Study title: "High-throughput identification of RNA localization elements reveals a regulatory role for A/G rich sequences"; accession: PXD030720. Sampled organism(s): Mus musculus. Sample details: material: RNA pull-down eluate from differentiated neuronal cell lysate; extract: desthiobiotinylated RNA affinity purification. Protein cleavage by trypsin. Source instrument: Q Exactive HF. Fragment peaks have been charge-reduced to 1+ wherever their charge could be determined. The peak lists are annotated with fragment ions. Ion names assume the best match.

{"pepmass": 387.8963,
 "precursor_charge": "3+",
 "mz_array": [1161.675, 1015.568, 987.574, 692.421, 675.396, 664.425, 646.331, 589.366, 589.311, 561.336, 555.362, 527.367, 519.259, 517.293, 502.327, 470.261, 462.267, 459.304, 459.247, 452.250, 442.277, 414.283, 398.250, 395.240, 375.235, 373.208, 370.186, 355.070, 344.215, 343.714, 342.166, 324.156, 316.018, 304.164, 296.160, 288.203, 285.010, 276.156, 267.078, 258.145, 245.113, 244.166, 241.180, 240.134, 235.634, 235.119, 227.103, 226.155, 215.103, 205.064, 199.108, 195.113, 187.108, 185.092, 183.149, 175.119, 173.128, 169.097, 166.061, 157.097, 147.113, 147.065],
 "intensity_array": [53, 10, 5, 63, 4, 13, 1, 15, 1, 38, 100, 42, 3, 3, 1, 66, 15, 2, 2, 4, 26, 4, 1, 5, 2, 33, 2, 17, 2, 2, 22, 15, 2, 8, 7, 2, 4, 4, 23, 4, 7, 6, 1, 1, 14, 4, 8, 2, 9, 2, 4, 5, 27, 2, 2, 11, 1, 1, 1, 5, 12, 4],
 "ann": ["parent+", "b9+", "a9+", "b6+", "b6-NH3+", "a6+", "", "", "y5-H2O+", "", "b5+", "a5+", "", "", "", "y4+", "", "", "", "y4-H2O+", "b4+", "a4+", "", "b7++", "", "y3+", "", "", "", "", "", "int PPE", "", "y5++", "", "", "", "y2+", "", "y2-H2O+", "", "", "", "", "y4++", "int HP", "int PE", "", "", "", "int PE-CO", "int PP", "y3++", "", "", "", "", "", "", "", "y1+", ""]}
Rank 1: RLTALHPPEK
Confidence: 99%
Formula: C52H88N16O14
Calculated monoisotopic mass: 1160.6666 Da
Error: +0.4 ppm
Share of listed intensity explained: 71%
Bonds covered: 6 of 9
Source protein: Signal recognition particle receptor subunit alpha (Srpra, Q9DBG7)
Position in protein: 469-478
Taxon: Mus musculus
Neutral mass: 1160.667 Da
Order not fixed by the main ion series: R1-A4